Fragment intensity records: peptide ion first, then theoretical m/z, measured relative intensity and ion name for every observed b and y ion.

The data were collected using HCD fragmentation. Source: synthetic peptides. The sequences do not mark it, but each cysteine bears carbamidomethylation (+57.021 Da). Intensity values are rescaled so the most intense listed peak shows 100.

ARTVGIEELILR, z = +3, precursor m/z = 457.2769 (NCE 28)
175.1190	21	y1
201.1472	3	y3^2
228.1455	1	b2
257.6892	8	y4^2
288.2030	59	y2
299.6872	3	b6^2
329.1932	2	b3
364.2085	5	b7^2
386.7318	1	y6^2
401.2871	87	y3
428.2616	9	b4
428.7298	5	b8^2
485.2831	100	b5
514.3712	70	y4
598.3559	85	b11^2
598.3671	85	b6
643.4138	80	y5
727.4097	41	b7
772.4564	40	y6
856.4523	46	b8
942.5618	1	y8
969.5364	8	b9
1082.6205	1	b10

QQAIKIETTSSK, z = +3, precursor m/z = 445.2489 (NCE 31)
147.1128	48	y1
234.1448	34	y2
257.1244	8	b2
262.1397	4	y5^2
321.1768	49	y3
328.1616	5	b3
383.2031	3	y7^2
422.2245	48	y4
441.2456	3	b4
447.2505	87	y8^2
503.7926	14	y9^2
523.2722	86	y5
539.3112	40	y10^2
594.3170	12	b11^2
603.3405	5	y11^2
652.3148	100	y6
765.3989	79	y7
893.4938	32	y8

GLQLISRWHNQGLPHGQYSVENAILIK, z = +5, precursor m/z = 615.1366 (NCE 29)
147.1128	75	y1
171.1128	38	b2
187.1441	7	y3^2
243.6861	7	y4^2
260.1969	48	y2
299.1714	46	b3
373.2809	100	y3
412.2554	30	b4
486.3650	63	y4
546.3091	12	b9^2
557.4021	39	y5
579.9814	7	b15^3
598.9885	9	b16^3
603.3306	25	b10^2
641.6747	84	b17^3
667.3598	14	b11^2
671.4450	79	y6
695.8705	15	b12^2
696.0292	53	b18^3
725.0399	81	b19^3
752.4126	91	b13^2
758.0626	14	b20^3
800.4876	37	y7
801.0768	43	b21^3
839.0911	29	b22^3
862.7702	14	b23^3
869.4684	12	b15^2
869.9780	11	y16^2
897.9792	13	b16^2

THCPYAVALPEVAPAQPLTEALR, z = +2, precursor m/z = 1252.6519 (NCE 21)
175.1190	6	y1
239.1139	8	b2
359.2401	2	y3
399.1445	23	b3
659.2606	3	b5
730.2977	11	b6
799.4672	10	y7
829.3661	28	b7
900.4033	22	b8
927.5258	3	y8
1013.4873	100	b9
1053.5834	10	y20^2
1095.6157	32	y10
1133.5986	18	y21^2
1166.6528	17	y11
1239.5826	3	b11
1338.6511	12	b12
1409.6882	18	b13
1491.8165	81	y14
1604.9006	14	y15
1675.9377	15	y16

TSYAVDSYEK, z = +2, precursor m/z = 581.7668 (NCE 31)
147.1128	20	y1
189.0870	56	b2
276.1554	7	y2
352.1503	17	b3
423.1874	15	b4
439.2187	8	y3
487.7269	32	y8^2
526.2507	19	y4
531.2429	6	y9^2
641.2777	46	y5
724.3148	5	b7
740.3461	83	y6
811.3832	100	y7
974.4465	100	y8
1061.4786	15	y9